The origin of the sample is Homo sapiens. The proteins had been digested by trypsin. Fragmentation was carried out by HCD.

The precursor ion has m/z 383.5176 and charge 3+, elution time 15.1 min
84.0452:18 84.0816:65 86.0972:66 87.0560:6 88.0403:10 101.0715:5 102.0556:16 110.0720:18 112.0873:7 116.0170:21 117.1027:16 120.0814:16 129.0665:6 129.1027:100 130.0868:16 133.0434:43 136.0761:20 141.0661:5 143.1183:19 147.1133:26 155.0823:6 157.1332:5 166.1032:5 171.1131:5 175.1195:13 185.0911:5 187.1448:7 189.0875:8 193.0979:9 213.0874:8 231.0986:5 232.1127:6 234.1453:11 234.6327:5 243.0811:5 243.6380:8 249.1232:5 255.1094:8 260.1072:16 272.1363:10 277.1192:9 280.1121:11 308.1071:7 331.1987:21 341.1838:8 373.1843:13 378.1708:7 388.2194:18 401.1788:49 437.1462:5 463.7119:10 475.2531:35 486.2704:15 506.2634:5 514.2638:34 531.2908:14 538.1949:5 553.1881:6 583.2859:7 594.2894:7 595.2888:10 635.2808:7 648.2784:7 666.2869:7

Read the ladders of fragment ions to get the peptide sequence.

The precursor at m/z 383.5176 with charge 3+ has a neutral mass of 1147.531 Da.

y ions in order from the C-terminus, measured from water plus a proton (19.018):
y1 147.1133: +128.0955 = K
y2 234.1453: +87.0320 = S
y3 331.1987: +97.0534 = P
y4 388.2194: +57.0207 = G
y5 475.2531: +87.0337 = S
y6 635.2808: +160.0277 = C(+57.02)
How far from the last y ion to MH+? 513.26 = a gap, left open

The b series is read from the N-terminus and starts from a proton (1.007):
b2 272.1363: +271.1290 = tentatively D + R, order unknown
b3 401.1788: +129.0425 = E
b4 514.2638: +113.0850 = L/I

These steps get as far as [271.1290]ELC[Carbamidomethyl]SGPSK, leaving the gaps open. Mass does not tell L from I, so L stands for either.

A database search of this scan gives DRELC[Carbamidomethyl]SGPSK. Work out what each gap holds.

- DR: calculated 271.128, observed 271.1290
Peptide mass: 1147.529 Da (calculated).

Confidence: near certain
Ions assigned:
129.1027 → y1-H2O
86.0972 → Imm-L/I
84.0816 → Imm-K-NH3
401.1788 → b3
133.0434 → Imm-C(cam)
475.2531 → y5
514.2638 → b4
147.1133 → y1
331.1987 → y3
388.2194 → y4
84.0452 → Imm-E-H2O
130.0868 → y1-NH3
102.0556 → Imm-E
486.2704 → a4
373.1843 → a3
234.1453 → y2
272.1363 → b2
88.0403 → a1
255.1094 → b2-NH3
112.0873 → Imm-R-NH3
635.2808 → y6
166.1032 → y3 2+
249.1232 → b4-NH3 2+